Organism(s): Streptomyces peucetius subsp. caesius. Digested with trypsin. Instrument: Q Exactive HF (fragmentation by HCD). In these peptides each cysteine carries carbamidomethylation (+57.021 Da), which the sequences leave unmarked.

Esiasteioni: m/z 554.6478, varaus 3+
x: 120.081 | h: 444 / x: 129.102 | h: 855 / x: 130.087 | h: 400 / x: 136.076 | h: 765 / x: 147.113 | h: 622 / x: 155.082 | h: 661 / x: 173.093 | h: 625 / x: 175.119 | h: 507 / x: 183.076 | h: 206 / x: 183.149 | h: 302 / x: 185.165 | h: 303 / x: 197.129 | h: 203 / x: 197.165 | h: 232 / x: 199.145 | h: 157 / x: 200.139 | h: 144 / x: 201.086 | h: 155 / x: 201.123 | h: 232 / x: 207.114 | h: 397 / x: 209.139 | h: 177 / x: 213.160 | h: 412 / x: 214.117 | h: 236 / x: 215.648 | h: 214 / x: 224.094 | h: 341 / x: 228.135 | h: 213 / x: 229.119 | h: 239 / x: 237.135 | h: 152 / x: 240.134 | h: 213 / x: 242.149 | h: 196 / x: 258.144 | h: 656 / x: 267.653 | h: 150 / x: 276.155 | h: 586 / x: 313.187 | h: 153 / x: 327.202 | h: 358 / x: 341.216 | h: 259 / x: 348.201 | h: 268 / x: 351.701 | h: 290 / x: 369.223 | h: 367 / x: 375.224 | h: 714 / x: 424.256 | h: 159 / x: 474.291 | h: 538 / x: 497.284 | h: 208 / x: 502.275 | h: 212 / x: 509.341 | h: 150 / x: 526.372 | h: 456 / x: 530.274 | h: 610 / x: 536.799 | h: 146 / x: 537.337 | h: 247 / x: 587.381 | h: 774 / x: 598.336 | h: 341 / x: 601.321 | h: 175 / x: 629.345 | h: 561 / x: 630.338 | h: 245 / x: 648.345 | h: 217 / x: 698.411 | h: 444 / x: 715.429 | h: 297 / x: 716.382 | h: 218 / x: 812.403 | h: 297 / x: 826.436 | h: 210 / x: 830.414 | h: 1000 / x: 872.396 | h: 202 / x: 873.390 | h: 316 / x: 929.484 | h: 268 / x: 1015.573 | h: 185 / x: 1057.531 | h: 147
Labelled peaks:
m/z 129.10: y1-H2O+
m/z 130.09: y1-NH3+
m/z 147.11: y1+
m/z 173.09: a2+
m/z 183.08: b2-H2O+
m/z 185.17: int LV-CO
m/z 199.15: int VV
m/z 200.14: int VQ-CO
m/z 201.09: b2+
m/z 201.12: int VE-CO
m/z 209.14: int HV-CO
m/z 213.16: int LV
m/z 214.12: int NV
m/z 228.14: int VQ
m/z 229.12: int VE
m/z 237.14: int HV
m/z 242.15: int QL
m/z 258.14: y2-H2O+
m/z 276.16: y2+
m/z 341.22: int VQL
m/z 348.20: int PIH
m/z 375.22: y3+
m/z 474.29: y4+
m/z 530.27: b5-H2O+
m/z 587.38: y5+
m/z 629.35: b6-H2O+
m/z 648.35: int PIHVSN
m/z 698.41: y6-NH3+
m/z 715.43: y6+
m/z 716.38: b7-H2O+
m/z 830.41: b8-H2O+
m/z 929.48: b9-H2O+
m/z 1015.57: y9+
m/z 1057.53: b10-H2O+
Ranking:
1. EAPIHVSNVQLVVEK - 99%
Precursor mass error: +4.1 ppm
Matched intensity: 59%
Bond coverage: 8 of 14
Neutral mass: 1660.922 Da
Specificity: one end was not made by the enzyme